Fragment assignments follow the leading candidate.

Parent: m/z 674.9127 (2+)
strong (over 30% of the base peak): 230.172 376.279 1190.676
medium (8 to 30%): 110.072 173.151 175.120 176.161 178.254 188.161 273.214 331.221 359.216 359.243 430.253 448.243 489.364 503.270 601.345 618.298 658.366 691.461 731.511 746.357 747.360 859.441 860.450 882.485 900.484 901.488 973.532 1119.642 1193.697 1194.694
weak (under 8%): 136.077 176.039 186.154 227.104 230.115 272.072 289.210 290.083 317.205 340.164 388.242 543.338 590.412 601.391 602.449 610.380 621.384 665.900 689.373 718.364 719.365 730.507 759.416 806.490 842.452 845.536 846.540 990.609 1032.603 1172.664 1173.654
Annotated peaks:
230.172 cleaved tag
331.221 a1
359.216 b1
376.279 y1
430.253 b2
489.364 y2
543.338 b3
590.412 y3
658.366 b4
691.461 y4
759.416 b5
806.490 y5
842.452 b6-H2O
990.609 y7
Suggested sequence: (tmt)-EAIDTTIK(tmt)
Match confidence: near certain, 99%
PTMs: a TMT 6/10/11-plex tag on the N-terminus and a TMT 6/10/11-plex tag on K8
Elemental formula: C54[13C]8H107N11[15N]2O19
Theoretical neutral mass: 1347.8015 Da
Mass error: +6.9 ppm
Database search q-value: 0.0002
From protein: L-gulonate 3-dehydrogenase (Dhaf_3999, B8FSZ3)
Protein positions: 217-224
Measured neutral mass: 1347.811 Da

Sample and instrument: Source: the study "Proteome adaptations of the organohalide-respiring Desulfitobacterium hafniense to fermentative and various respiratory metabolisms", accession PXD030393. Taxonomy: Desulfitobacterium hafniense DCB-2. The proteins underwent trypsin digestion. Recorded with HCD fragmentation (instrument: Orbitrap Fusion Lumos).